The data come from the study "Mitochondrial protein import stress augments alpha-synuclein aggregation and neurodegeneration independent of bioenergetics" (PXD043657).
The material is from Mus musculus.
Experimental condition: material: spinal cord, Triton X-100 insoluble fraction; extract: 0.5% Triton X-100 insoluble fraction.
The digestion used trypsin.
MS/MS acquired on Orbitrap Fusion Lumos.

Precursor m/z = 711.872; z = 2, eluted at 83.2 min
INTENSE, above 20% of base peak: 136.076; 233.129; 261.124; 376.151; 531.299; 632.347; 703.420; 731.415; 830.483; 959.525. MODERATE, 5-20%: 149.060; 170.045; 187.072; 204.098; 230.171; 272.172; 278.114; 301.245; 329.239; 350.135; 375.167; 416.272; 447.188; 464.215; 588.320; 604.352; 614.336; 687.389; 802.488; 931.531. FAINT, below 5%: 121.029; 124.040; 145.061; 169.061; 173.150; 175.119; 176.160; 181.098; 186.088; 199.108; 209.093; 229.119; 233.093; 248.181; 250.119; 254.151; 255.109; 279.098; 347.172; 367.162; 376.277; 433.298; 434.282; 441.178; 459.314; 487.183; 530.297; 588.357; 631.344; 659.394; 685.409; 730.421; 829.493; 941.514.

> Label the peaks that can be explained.
136.076 is immonium Y, 186.088 is y2-H2O, 187.072 is y2-NH3, 204.098 is y2, 229.119 is internal-VE, 230.171 is intact tag, 233.129 is internal-PY-CO, 250.119 is internal-YN-CO, 261.124 is internal-PY, 278.114 is internal-YN, 301.245 is a1, 329.239 is b1, 350.135 is y3-NH3, 367.162 is y3, 375.167 is internal-PYN, 416.272 is b2, 447.188 is y4-NH3, 464.215 is y4, 531.299 is b3, 604.352 is a4, 614.336 is b4-H2O, 632.347 is b4, 703.420 is a5, 731.415 is b5, 802.488 is a6, 830.483 is b6, 931.531 is a7, 941.514 is b7-H2O, 959.525 is b7

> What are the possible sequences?
- (+229.16)-VSDTVVEPYNA 99%

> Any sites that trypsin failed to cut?
No site was missed.

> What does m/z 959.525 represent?
That's b7 at m/z 959.525, in other words the first 7 residues (VSDTVVE), charge 1+.

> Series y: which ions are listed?
y2, y3 and y4.

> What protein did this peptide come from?
Tubulin beta-3 chain (Tubb3, Q9ERD7), residues 175 to 185 (shared; other genes: 7).